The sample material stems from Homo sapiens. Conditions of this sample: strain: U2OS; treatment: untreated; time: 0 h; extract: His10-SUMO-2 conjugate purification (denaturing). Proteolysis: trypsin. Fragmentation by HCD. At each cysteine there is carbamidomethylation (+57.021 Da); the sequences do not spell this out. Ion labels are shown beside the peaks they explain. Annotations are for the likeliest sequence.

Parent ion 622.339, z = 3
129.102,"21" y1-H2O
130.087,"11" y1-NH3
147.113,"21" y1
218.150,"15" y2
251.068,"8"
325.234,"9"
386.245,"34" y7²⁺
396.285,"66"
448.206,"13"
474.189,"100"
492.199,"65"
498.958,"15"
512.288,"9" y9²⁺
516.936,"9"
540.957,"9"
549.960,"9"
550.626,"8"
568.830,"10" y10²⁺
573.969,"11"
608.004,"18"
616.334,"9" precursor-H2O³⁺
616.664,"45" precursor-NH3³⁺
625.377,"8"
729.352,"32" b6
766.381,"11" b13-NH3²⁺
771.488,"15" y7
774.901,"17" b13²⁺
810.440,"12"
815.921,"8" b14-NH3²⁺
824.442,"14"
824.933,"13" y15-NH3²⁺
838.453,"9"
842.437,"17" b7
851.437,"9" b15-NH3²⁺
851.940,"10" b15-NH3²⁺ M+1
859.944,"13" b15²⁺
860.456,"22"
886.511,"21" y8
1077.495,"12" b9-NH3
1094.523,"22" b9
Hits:
#1 (+43.01)-RTLEGELHDLRGQVAK (prob. 90%)
Elemental formula: C78H133N27O26 | Monoisotopic mass: 1863.9915 Da | Intensity explained: 48% | Precursor neutral mass: 1863.995 Da | Residues the ladder does not order: R1-E6, L10-Q13